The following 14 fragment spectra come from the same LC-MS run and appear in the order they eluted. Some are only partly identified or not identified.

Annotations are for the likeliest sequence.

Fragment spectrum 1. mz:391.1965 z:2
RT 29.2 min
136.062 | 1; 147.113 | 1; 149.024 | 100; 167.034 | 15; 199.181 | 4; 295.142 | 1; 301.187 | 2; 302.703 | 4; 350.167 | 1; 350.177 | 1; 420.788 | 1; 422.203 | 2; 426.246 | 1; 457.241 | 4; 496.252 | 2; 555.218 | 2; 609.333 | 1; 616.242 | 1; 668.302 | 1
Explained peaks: 147.113 (y1 +K) | 301.187 (y3 +PG) | 555.218 (y5 +SS(+79.97)) | 668.302 (y6 +L) | 457.241 (y5-H3PO4) | 199.181 (a2)
Likeliest peptide: LLSS(+79.97)PGK (tentative); LLS(+79.97)SPGK (speculative)
Too few site-determining ions to place the modification firmly.

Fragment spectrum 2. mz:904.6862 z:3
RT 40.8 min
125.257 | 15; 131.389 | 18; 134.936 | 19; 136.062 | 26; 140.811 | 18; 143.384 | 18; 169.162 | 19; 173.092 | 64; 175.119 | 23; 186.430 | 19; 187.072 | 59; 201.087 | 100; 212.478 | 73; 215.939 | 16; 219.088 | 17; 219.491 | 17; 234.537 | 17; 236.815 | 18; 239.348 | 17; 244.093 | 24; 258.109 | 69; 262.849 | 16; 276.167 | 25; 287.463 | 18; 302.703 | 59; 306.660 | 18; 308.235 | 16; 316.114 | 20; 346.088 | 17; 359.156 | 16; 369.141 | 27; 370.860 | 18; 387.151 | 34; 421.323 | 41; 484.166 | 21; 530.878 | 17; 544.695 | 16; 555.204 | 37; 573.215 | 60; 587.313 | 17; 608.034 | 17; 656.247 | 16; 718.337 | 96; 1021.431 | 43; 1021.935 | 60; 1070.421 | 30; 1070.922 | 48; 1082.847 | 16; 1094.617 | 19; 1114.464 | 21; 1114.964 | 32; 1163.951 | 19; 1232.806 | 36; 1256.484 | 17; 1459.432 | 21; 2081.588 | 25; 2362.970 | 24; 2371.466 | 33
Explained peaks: 175.119 (y1 +R) | 276.167 (y2 +T) | 718.337 (y6) | 1070.421 (y18++) | 1256.484 (y22++) | 201.087 (b2 +AE) | 258.109 (b3 +G) | 387.151 (b4 +E) | 573.215 (b6 +GE) | 656.247 (y11-H2O++) | 1021.431 (y18-H3PO4++) | 1114.464 (y20-H3PO4++) | 369.141 (b4-H2O) | 555.204 (b6-H2O) | 173.092 (a2) | 359.156 (a4) | 244.093 (int(GEG)) | 316.114 (int(EGE)) | 1021.935 (y18-H3PO4++ isotope) | 1070.922 (y18++ isotope) | 1114.964 (y20-H3PO4++ isotope)
Likeliest peptide: AEGEGEPDSEREPES(+79.97)EGEPESETR (fair); AEGEGEPDS(+79.97)EREPESEGEPESETR (speculative)
Too few site-determining ions to place the modification firmly.

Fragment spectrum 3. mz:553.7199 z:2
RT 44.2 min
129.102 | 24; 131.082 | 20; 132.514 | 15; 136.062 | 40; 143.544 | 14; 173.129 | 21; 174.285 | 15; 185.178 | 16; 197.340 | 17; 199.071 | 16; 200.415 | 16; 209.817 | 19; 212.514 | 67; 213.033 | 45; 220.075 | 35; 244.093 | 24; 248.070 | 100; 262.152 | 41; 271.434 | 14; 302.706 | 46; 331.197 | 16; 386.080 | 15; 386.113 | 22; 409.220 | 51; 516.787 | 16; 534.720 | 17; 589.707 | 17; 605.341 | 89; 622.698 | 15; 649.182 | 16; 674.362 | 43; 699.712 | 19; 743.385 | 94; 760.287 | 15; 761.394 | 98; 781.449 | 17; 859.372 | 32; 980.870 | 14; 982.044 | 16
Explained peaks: 262.152 (y2 +SR) | 409.220 (y3 +F) | 605.341 (y5 +PV) | 859.372 (y7 +SS(+79.97)) | 248.070 (b2 +SC(+57.02)) | 674.362 (y6-H3PO4) | 761.394 (y7-H3PO4) | 220.075 (a2)
Likeliest peptide: SC(+57.02)SS(+79.97)PVFSR (good)
Calculated mass: 1105.4264 Da | Matched intensity: 40%

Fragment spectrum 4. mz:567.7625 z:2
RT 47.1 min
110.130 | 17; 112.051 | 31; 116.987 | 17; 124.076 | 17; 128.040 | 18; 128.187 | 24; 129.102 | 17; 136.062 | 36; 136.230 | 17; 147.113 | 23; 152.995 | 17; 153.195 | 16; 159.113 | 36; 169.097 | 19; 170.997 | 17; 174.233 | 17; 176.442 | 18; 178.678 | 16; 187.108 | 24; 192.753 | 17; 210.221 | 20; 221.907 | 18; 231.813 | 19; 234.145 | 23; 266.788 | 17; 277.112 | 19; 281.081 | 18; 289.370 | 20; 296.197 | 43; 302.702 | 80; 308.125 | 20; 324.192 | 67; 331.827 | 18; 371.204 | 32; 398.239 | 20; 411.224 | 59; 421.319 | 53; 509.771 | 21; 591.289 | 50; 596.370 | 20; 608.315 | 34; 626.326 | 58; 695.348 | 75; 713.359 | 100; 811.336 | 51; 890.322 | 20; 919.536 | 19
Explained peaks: 147.113 (y1 +K) | 234.145 (y2 +S) | 371.204 (y3 +H) | 811.336 (y7) | 324.192 (b3 +(-17.03)-QLV) | 411.224 (b4 +S) | 129.102 (y1-H2O) | 626.326 (y6-H3PO4) | 713.359 (y7-H3PO4) | 296.197 (a3)
Likeliest peptide: (-17.03)-QLVSSS(+79.97)VHSK (fair); (-17.03)-QLVSS(+79.97)SVHSK (speculative)
Too few site-determining ions to place the modification firmly.

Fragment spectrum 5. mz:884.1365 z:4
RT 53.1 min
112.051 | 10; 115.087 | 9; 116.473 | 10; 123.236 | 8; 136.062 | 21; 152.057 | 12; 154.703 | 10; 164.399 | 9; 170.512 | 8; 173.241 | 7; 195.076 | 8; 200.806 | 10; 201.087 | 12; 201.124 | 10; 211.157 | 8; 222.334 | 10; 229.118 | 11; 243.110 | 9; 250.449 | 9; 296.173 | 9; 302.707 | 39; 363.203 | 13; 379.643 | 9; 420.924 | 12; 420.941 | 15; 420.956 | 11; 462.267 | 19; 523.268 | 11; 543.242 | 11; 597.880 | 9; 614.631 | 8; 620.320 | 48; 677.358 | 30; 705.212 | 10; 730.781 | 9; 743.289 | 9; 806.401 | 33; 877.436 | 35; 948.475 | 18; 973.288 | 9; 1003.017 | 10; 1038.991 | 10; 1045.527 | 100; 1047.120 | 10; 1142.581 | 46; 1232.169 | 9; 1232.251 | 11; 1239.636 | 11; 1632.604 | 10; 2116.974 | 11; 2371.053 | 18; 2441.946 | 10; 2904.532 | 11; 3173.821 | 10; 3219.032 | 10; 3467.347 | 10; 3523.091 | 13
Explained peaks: 462.267 (y4) | 677.358 (y6 +SQ) | 806.401 (y7 +E) | 877.436 (y8 +A) | 948.475 (y9 +A) | 1045.527 (y10 +P) | 523.268 (y10++) | 1142.581 (y11 +P) | 1239.636 (y12 +P) | 620.320 (y12++) | 229.118 (b2 +EV) | 543.242 (b5 +AEN) | 201.124 (a2) | 201.087 (int(AE)) | 243.110 (int(NQ)) | 363.203 (int(PPPA))
Likeliest peptide: EVAENQQNQSS(+79.97)DPEEEKGSQPPPAAESQSSLR (tentative); EVAENQQNQS(+79.97)SDPEEEKGSQPPPAAESQSSLR (speculative); EVAENQQNQSSDPEEEKGS(+79.97)QPPPAAESQSSLR (speculative)
Too few site-determining ions to place the modification firmly.

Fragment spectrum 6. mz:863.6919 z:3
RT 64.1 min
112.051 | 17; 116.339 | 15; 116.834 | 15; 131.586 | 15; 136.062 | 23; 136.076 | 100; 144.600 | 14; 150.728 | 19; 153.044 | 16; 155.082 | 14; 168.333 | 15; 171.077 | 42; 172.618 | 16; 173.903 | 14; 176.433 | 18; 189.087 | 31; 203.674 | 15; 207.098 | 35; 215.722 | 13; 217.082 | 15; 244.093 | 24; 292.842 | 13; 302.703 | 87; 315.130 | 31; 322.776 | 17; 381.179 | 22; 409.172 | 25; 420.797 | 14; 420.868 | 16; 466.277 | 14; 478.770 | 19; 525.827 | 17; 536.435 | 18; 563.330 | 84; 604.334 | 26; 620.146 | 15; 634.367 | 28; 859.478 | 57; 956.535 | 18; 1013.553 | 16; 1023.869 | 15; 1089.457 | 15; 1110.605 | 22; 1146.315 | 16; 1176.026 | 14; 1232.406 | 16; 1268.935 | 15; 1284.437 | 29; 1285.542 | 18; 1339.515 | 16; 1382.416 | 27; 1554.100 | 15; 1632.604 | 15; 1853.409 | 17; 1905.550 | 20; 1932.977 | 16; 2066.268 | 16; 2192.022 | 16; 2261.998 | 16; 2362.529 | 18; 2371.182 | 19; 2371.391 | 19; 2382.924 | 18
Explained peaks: 466.277 (y4) | 563.330 (y5 +P) | 634.367 (y6 +A) | 859.478 (y9 +PGA) | 956.535 (y10 +P) | 478.770 (y10++) | 1013.553 (y11 +G) | 1110.605 (y12 +P) | 604.334 (y13++ +P) | 1382.416 (b12) | 244.093 (b3-H2O) | 315.130 (b4-H2O) | 1284.437 (b12-H3PO4) | 1632.604 (b16-H3PO4) | 381.179 (int(EPPG))
Likeliest peptide: SSSAAS(+79.97)S(+79.97)DDEREPPGPPGAAPPPPR (speculative); S(+79.97)SSAAS(+79.97)SDDEREPPGPPGAAPPPPR (speculative); S(+79.97)SSAASS(+79.97)DDEREPPGPPGAAPPPPR (speculative); SSS(+79.97)AAS(+79.97)SDDEREPPGPPGAAPPPPR (speculative)
Too few site-determining ions to place the modification firmly.

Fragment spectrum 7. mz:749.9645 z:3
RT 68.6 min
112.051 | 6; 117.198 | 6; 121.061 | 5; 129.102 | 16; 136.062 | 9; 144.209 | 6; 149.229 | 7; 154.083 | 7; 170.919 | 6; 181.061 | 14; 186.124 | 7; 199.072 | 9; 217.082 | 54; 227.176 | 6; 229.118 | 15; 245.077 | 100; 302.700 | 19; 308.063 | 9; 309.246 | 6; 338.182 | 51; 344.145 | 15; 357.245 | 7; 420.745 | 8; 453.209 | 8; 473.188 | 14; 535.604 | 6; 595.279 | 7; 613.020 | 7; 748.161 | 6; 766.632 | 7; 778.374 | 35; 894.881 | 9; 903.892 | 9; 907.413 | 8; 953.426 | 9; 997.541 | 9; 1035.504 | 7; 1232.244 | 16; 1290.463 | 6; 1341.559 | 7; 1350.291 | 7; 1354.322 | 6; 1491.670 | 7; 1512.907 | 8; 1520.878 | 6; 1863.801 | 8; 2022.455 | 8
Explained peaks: 338.182 (y2 +YR) | 453.209 (y3 +D) | 778.374 (y6 +PEV) | 907.413 (y7 +E) | 1035.504 (y8 +K) | 245.077 (b2 +DE) | 344.145 (b3 +V) | 473.188 (b4 +E) | 903.892 (y15-H3PO4++) | 953.426 (y16-H3PO4++) | 217.082 (a2) | 229.118 (int(EV))
Likeliest peptide: DEVEVS(+79.97)DDDEKEPEVDYR (good)
Calculated mass: 2246.8740 Da | Matched intensity: 54% | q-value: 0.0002

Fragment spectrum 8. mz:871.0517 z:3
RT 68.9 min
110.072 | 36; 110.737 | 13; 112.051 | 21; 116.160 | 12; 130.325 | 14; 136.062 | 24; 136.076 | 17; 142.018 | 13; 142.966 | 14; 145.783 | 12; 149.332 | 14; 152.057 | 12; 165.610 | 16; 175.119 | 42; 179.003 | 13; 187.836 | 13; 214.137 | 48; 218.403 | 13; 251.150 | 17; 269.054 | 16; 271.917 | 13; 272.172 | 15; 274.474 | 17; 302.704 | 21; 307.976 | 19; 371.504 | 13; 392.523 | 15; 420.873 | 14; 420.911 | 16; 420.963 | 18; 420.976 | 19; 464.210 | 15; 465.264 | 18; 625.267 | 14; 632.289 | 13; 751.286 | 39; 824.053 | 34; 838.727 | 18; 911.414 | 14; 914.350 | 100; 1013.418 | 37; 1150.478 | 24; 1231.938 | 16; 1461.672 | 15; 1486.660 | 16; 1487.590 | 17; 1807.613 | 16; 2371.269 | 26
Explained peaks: 175.119 (y1 +R) | 464.210 (y4 +SSD) | 751.286 (y7 +GDD) | 914.350 (y8 +Y) | 1013.418 (y9 +V) | 1150.478 (y10 +H) | 632.289 (y11++ +I) | 269.054 (b2 +TS(+79.97)) | 1461.672 (b15) | 110.072 (imm H) | 136.076 (imm Y)
Likeliest peptide: TS(+79.97)PTSGEGARPGGIIHVYGDDSSDR (fair); T(+79.97)SPTSGEGARPGGIIHVYGDDSSDR (speculative)
Too few site-determining ions to place the modification firmly.

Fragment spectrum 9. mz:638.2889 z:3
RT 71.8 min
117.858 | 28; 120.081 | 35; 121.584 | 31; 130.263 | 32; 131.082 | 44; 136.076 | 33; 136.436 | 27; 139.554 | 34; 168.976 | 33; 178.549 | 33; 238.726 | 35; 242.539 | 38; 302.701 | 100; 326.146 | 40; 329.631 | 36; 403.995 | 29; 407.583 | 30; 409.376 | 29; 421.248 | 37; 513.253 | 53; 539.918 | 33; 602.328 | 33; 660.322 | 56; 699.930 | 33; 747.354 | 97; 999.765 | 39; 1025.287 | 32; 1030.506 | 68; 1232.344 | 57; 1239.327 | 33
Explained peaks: 513.253 (y4) | 660.322 (y5 +F) | 747.354 (y6 +S) | 1030.506 (y9 +PSV) | 120.081 (imm F)
Likeliest peptide: S(+79.97)ASQGALTSPSVSFSNHR (speculative); SASQGALTS(+79.97)PSVSFSNHR (speculative); SAS(+79.97)QGALTSPSVSFSNHR (speculative)
Too few site-determining ions to place the modification firmly.

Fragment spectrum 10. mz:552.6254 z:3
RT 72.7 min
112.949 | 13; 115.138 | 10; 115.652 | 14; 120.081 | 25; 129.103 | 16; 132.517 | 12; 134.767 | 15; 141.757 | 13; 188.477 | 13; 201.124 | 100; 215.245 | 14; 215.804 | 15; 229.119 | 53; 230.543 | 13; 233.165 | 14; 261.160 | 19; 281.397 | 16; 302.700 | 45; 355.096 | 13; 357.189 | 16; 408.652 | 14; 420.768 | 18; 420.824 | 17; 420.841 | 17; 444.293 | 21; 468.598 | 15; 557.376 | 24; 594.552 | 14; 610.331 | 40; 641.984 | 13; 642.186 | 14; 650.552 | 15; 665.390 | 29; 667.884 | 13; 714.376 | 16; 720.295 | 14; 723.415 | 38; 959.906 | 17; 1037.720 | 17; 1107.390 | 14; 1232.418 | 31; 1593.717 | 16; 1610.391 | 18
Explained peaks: 444.293 (y4) | 557.376 (y5 +I) | 714.376 (y12++) | 229.119 (b2 +VE) | 665.390 (y12-H3PO4++) | 201.124 (a2) | 357.189 (int(AER))
Likeliest peptide: VEAERPHS(+79.97)LIGVIR (tentative)

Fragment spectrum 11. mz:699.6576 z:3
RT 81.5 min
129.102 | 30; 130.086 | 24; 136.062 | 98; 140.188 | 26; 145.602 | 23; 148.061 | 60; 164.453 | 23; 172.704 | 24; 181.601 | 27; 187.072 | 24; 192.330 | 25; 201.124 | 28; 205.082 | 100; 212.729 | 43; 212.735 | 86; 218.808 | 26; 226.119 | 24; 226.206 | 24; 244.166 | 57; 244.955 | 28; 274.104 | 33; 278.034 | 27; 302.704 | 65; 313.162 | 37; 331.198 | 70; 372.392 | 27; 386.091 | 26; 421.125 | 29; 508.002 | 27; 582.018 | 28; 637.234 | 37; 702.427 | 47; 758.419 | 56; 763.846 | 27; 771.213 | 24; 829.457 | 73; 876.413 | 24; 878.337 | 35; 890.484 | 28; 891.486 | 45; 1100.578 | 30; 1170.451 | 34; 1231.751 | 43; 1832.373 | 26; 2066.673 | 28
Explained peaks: 244.166 (y2 +PK) | 331.198 (y3 +S) | 758.419 (y6 +WQI) | 829.457 (y7 +A) | 1100.578 (y10 +GDV) | 637.234 (b5) | 129.102 (y1-H2O) | 130.086 (y1-NH3) | 313.162 (b3-H3PO4) | 878.337 (b8-H2O) | 274.104 (int(TGD))
Likeliest peptide: RSS(+79.97)PETGTTGDVAWQISPK (fair); RS(+79.97)SPETGTTGDVAWQISPK (speculative)
Too few site-determining ions to place the modification firmly.

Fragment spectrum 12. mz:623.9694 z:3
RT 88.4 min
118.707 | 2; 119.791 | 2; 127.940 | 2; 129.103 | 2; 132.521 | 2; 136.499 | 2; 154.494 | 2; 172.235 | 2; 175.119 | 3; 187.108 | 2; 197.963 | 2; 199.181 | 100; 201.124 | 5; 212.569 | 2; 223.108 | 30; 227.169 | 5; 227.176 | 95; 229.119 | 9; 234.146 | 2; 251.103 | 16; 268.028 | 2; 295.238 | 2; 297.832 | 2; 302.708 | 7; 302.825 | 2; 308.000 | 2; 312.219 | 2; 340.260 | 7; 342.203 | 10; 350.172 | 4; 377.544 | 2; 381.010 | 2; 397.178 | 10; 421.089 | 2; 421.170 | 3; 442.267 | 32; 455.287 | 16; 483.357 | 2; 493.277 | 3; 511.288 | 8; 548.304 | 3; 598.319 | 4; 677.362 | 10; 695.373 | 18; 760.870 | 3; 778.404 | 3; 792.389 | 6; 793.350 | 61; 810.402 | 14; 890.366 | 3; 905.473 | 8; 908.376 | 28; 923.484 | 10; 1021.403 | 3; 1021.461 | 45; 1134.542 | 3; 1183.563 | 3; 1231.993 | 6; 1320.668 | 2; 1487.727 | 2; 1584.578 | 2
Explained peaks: 175.119 (y1 +R) | 760.870 (y15++) | 810.402 (y16++ +V) | 251.103 (b2 +SY) | 350.172 (b3 +V) | 778.404 (y16-CH4SO++) | 223.108 (a2)
Likeliest peptide: SYVSSGEMM(+15.99)VGGLAPGRR (tentative); SYVSSGEM(+15.99)MVGGLAPGRR (speculative)
Too few site-determining ions to place the modification firmly.

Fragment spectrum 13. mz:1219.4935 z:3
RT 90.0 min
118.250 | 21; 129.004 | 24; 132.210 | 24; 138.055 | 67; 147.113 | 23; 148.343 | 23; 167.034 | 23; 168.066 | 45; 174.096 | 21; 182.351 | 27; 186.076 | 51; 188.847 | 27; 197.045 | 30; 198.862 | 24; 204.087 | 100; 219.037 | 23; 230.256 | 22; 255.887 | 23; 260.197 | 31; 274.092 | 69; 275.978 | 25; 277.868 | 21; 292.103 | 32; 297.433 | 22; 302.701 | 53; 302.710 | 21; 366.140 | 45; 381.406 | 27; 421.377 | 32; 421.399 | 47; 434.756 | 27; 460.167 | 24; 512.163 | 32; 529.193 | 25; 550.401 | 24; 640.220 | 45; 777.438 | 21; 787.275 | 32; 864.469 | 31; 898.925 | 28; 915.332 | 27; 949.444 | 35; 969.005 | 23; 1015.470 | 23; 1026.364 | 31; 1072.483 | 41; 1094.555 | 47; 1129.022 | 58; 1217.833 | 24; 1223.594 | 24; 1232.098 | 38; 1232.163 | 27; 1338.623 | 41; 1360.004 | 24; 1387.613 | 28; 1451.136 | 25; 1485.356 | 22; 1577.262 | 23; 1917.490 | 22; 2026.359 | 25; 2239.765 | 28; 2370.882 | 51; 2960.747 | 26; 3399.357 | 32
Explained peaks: 147.113 (y1 +K) | 260.197 (y2 +L) | 777.438 (y7) | 864.469 (y8 +S) | 1094.555 (y10 +TE) | 1223.594 (y11 +E) | 1338.623 (y12 +D) | 898.925 (y16++) | 949.444 (y17++ +T) | 1072.483 (y19++ +DM) | 1129.022 (y20++ +I) | 1451.136 (y25++) | 787.275 (b7-H3PO4) | 915.332 (b8-H3PO4) | 460.167 (int(NDET))
Likeliest peptide: ESES(+79.97)DQEQEEEIDMTSEKNDETESTETSVLK (tentative); ES(+79.97)ESDQEQEEEIDMTSEKNDETESTETSVLK (speculative)
Too few site-determining ions to place the modification firmly.

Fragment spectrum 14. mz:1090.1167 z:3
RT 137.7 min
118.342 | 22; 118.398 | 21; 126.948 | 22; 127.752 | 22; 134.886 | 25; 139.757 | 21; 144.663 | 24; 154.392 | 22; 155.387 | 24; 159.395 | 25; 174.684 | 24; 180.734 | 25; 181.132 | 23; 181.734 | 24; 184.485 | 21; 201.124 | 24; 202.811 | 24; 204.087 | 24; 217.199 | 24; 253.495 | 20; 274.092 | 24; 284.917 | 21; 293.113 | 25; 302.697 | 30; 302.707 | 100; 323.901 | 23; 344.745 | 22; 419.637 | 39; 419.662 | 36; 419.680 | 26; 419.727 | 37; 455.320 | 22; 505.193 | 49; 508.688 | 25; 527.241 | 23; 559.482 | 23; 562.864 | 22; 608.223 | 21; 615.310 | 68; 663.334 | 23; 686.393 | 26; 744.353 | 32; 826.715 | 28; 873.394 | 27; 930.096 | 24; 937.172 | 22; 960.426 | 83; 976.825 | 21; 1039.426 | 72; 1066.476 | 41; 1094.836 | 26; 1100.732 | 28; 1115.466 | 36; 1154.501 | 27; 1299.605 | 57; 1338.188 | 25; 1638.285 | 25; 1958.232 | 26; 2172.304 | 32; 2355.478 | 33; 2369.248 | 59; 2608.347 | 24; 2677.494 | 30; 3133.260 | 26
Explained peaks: 615.310 (y5) | 744.353 (y6 +E) | 873.394 (y7 +E) | 960.426 (y8 +S) | 1299.605 (y11 +PEL) | 1115.466 (y19++) | 293.113 (b2 +YE) | 1039.426 (b8) | 1066.476 (y19-H3PO4++) | 505.193 (int(PEYD))
Likeliest peptide: YEEPEYDIPAFGFDS(+79.97)EPELSEEPVEDR (good)
Calculated mass: 3267.3333 Da | Matched intensity: 25% | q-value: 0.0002

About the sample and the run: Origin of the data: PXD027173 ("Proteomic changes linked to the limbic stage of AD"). Sample origin: Homo sapiens. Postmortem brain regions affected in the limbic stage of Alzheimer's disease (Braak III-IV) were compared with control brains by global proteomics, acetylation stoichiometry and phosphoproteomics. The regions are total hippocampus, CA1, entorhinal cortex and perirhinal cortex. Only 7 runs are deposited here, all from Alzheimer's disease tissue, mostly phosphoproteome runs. Sample conditions: material: brain tissue, CA1 field of hippocampus; clinical group: Alzheimer's disease (Braak stage III-IV); extract: Fe(III)-IMAC phosphopeptide enrichment. The protein sample was treated with trypsin for digestion. Instrument = Q Exactive HF; fragmentation = HCD.